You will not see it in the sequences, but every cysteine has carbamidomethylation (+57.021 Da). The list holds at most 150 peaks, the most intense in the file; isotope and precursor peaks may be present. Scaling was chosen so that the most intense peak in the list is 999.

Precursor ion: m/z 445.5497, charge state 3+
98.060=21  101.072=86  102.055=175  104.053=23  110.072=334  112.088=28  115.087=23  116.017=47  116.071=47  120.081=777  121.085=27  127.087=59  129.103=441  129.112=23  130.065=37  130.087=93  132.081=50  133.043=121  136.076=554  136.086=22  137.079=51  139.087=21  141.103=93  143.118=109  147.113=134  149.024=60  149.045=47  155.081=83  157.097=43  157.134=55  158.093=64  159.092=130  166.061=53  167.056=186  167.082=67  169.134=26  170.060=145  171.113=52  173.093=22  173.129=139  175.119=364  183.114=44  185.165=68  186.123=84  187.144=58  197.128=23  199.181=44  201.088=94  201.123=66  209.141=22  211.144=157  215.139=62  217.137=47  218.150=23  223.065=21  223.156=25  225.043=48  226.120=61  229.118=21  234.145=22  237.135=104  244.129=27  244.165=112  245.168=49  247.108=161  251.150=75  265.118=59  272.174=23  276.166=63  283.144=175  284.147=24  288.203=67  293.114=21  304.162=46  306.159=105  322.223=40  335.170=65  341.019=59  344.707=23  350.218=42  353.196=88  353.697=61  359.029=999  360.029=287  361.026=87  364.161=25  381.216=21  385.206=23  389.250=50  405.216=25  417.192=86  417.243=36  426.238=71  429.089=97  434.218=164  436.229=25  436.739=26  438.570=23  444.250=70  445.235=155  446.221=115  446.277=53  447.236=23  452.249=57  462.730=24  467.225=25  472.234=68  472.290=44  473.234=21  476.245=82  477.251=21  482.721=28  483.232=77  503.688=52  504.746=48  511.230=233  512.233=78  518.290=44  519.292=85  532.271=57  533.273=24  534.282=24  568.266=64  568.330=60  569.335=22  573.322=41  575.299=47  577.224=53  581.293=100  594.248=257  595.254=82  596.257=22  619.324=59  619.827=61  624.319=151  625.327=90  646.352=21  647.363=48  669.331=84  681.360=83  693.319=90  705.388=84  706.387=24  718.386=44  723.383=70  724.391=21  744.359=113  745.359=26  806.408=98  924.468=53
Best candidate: EYVHLVCQMR (99%)
Mods: only the fixed ones
Calculated mass: 1333.6271 Da
Precursor mass error: +0.1 ppm
Backbone bonds with an ion: 8 of 9
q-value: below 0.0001
Identified fragments: 175.119 -> y1, 306.159 -> y2, 434.218 -> y3, 594.248 -> y4, 693.319 -> y5, 806.408 -> y6, 472.234 -> y7(2+), 293.114 -> b2, 158.093 -> y1-17, 417.192 -> y3-17, 577.224 -> y4-17, 511.230 -> b4-18, 624.319 -> b5-18, 723.383 -> b6-18, 102.055 -> a1, 265.118 -> a2, 350.218 -> internal VHL, 101.072 -> imm. Q, 104.053 -> imm. M, 110.072 -> imm. H, 112.088 -> imm. R-17, 133.043 -> imm. C(cam), 136.076 -> imm. Y, 137.079 -> imm. Y iso1, 512.233 -> b4-18 iso1, 595.254 -> y4 iso1, 596.257 -> y4 iso2, 625.327 -> b5-18 iso1, 724.391 -> b6-18 iso1

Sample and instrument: Species in the dataset: Homo sapiens and Mus musculus. Protease used: trypsin. Acquired on Q Exactive with HCD.